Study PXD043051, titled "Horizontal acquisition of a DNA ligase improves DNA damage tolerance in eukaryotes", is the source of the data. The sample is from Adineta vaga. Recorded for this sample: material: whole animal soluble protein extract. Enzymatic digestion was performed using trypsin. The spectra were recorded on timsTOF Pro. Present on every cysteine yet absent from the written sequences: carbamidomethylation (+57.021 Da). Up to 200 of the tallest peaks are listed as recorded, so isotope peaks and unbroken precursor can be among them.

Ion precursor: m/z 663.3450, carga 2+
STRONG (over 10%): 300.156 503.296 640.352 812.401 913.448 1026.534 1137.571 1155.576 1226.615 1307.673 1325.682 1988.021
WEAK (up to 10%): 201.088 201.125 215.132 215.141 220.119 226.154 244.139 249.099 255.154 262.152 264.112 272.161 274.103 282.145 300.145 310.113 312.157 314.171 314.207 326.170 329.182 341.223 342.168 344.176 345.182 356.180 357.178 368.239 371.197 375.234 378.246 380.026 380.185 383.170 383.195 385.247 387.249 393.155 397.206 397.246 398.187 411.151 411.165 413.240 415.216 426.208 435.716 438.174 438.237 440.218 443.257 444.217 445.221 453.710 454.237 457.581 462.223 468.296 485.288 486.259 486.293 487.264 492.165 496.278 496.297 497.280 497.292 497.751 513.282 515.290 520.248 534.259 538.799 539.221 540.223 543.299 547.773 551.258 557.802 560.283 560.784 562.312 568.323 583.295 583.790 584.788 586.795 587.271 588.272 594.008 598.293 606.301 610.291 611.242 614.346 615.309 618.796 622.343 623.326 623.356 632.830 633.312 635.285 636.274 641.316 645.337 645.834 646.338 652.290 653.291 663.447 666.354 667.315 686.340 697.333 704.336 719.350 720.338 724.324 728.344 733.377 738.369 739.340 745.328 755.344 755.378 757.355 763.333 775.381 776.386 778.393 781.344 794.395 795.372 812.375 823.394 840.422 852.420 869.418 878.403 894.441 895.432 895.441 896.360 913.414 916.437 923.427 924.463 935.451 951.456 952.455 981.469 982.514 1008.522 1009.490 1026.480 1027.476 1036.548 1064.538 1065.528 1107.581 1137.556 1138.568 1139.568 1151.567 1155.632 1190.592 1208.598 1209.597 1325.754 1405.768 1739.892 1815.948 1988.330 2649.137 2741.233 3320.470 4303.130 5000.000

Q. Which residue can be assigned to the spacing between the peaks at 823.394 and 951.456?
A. Gap of 128.062 observed, consistent with residue mass 128.059 for glutamine (Q).

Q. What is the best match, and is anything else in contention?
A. VAELTGDHQLSR (confidence 99%)

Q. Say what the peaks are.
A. int AE at 201.088, int LS at 201.125, int LT at 215.141, y2-H2O at 244.139, y2 at 262.152, a3 at 272.161, int TGD at 274.103, b3-H2O at 282.145, b3 at 300.156, int GDH at 310.113, int AEL at 314.171, int QLS at 329.182, y3 at 375.234, a4 at 385.247, y7-NH3^2 at 398.187, int TGDH at 411.165, b4 at 413.240, int AELT at 415.216, int GDHQ at 438.174, y4-H2O at 485.288, b5-H2O at 496.278, y4 at 503.296, y5-H2O at 622.343, y5-NH3 at 623.326, y5 at 640.352, b7 at 686.340, y6 at 755.378, y7-H2O at 794.395, y7-NH3 at 795.372, y7 at 812.401, b8 at 823.394, y8-H2O at 895.441, y8 at 913.448, b9 at 951.456, b9 13C at 952.455, y9-H2O at 1008.522, y9 at 1026.534, a10 at 1036.548, b10 at 1064.538, y10-H2O at 1137.571, y10-H2O 13C at 1138.568, y10-H2O 13C2 at 1139.568, b11 at 1151.567, y10 at 1155.576, y11-H2O at 1208.598, y11-H2O 13C at 1209.597, y11 at 1226.615, precursor at 1325.682